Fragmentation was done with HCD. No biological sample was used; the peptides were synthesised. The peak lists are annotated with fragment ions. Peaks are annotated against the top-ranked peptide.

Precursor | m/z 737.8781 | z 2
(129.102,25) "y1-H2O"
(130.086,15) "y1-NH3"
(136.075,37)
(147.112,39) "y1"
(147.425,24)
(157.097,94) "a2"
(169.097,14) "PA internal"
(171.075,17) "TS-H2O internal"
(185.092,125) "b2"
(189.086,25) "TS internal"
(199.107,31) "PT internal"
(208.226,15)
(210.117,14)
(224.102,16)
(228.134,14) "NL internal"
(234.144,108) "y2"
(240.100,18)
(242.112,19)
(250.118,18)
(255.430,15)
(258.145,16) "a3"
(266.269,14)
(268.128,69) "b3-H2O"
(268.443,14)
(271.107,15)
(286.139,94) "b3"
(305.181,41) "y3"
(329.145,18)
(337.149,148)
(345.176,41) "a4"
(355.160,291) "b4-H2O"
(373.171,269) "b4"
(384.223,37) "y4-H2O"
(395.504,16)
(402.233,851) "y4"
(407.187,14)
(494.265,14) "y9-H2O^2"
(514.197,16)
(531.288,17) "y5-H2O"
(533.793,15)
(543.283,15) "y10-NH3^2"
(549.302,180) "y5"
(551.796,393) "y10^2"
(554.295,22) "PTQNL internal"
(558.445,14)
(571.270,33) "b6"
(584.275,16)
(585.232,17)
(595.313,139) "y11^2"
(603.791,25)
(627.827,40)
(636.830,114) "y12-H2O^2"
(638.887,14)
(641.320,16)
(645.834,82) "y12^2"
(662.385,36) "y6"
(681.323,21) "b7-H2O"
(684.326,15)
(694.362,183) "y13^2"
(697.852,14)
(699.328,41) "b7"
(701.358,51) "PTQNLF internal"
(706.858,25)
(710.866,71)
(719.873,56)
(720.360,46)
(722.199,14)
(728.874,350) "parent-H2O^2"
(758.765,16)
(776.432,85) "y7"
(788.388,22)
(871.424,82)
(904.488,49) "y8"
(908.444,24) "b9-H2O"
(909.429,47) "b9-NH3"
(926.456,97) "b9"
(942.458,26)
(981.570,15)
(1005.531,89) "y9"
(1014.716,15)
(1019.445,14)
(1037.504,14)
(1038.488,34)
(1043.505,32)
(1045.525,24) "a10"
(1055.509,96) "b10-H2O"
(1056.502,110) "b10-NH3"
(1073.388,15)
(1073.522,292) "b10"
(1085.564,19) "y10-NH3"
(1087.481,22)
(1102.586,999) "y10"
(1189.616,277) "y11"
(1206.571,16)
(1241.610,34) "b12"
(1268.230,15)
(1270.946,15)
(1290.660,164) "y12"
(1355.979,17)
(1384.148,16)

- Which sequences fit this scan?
  SPTSPTQNLFPASK
Reliability: 0.99